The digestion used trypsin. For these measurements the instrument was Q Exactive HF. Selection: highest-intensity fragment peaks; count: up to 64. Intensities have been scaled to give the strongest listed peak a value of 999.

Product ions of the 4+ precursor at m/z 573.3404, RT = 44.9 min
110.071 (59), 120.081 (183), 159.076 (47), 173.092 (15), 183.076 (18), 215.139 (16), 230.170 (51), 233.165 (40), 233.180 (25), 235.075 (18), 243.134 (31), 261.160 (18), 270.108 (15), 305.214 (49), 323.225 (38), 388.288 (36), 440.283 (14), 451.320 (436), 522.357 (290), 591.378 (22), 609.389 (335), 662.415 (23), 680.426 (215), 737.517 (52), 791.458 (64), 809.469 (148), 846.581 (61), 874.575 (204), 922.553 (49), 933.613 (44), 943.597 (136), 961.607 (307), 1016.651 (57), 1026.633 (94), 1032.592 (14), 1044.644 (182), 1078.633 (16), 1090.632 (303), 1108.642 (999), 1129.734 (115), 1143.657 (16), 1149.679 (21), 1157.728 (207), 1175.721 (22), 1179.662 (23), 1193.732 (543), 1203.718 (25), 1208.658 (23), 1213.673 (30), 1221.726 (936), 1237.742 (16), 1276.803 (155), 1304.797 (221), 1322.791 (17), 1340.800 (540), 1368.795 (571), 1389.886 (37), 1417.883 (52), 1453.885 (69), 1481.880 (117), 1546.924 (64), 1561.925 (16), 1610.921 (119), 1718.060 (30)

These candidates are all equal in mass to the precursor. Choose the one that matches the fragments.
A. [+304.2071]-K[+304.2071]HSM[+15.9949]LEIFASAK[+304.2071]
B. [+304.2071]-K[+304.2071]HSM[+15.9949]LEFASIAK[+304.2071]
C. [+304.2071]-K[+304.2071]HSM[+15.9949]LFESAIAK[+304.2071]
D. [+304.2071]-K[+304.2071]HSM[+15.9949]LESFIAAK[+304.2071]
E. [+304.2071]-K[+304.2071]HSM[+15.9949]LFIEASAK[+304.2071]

Answer E: [+304.2071]-K[+304.2071]HSM[+15.9949]LFIEASAK[+304.2071]. Match counts for b and y ions: 10 for A, 7 for B, 9 for C, 7 for D and 14 for E.

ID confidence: 99%
Peak annotations: 451.320 = y1+, 522.357 = y2+, 609.389 = y3+, 680.426 = y4+, 809.469 = y5+, 922.553 = y6+, 737.517 = b1+, 874.575 = b2+, 961.607 = b3+, 1108.642 = b4+, 1221.726 = b5+, 1368.795 = b6+, 1481.880 = b7+, 1610.921 = b8+, 591.378 = y3-H2O+, 662.415 = y4-H2O+, 791.458 = y5-H2O+, 943.597 = b3-H2O+, 1044.644 = b4-CH4SO+, 1090.632 = b4-H2O+, 1157.728 = b5-CH4SO+, 1203.718 = b5-H2O+, 1304.797 = b6-CH4SO+, 1417.883 = b7-CH4SO+, 1546.924 = b8-CH4SO+, 846.581 = a2+, 933.613 = a3+, 1193.732 = a5+, 1340.800 = a6+, 1453.885 = a7+, 159.076 = AS internal, 215.139 = IE-CO internal, 233.165 = LF-CO internal, 235.075 = SM[+15.9949] internal, 243.134 = IE internal, 261.160 = LF internal, 110.071 = imm(H), 120.081 = imm(F), 305.214 = whole tag